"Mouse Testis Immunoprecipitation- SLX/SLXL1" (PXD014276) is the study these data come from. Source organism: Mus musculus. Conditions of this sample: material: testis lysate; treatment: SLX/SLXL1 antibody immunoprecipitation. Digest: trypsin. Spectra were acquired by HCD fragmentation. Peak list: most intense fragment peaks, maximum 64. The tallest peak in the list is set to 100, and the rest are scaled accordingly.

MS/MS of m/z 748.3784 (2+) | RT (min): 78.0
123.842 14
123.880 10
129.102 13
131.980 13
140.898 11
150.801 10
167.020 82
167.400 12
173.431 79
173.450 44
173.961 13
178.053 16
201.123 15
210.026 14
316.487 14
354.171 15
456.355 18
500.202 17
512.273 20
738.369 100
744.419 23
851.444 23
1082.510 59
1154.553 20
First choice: LSNVAC(+57.02)IPETTYK (prob. 90%)
Molecular formula: C65H106N16O22S
Intensity explained: 35%
Bonds covered: 5 of 12
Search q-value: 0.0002
Fragment ions: 738.37: y6, 1082.51: y9, 851.44: y7, 512.27: y4, 201.12: b2, 129.10: y1-H2O